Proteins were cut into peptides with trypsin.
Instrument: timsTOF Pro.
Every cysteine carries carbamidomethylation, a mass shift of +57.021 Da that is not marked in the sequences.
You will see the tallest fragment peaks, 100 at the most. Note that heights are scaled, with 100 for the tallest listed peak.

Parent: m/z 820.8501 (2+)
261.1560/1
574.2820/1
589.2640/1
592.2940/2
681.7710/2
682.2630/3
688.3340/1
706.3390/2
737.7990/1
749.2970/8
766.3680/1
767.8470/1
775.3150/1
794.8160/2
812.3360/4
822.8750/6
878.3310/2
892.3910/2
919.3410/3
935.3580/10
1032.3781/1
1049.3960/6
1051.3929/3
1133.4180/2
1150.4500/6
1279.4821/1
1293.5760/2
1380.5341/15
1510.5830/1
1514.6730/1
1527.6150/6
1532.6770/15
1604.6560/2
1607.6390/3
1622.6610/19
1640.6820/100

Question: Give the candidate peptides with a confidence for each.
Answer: LFTETNGECNDNAR
Estimated confidence: almost certain, 99%
Competing matches: n/a

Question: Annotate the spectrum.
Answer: {"p": 1640.6820, "y12": 1380.5341, "y8": 935.3580, "y6": 749.2970, "y13": 1527.6150, "y9": 1049.3960, "y10": 1150.4500, "p-NH3 2+": 812.3360, "y12-NH3 2+": 682.2630, "y7": 878.3310, "y10-NH3": 1133.4180, "b6": 706.3390, "b5": 592.2940, "y12-H2O 2+": 681.7710, "b8": 892.3910, "y5": 589.2640, "b5-H2O": 574.2820, "y9-NH3": 1032.3781, "y13-NH3": 1510.5830, "y11": 1279.4821, "b6-H2O": 688.3340, "b2": 261.1560}

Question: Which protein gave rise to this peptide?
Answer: Peroxidase (PDIGIT_LOCUS11590, A0A9W4UPK3), residues 90 to 103.

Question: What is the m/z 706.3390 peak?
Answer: The identity of the m/z 706.3390 peak is b6: the first 6 residues (LFTETN), charge 1+.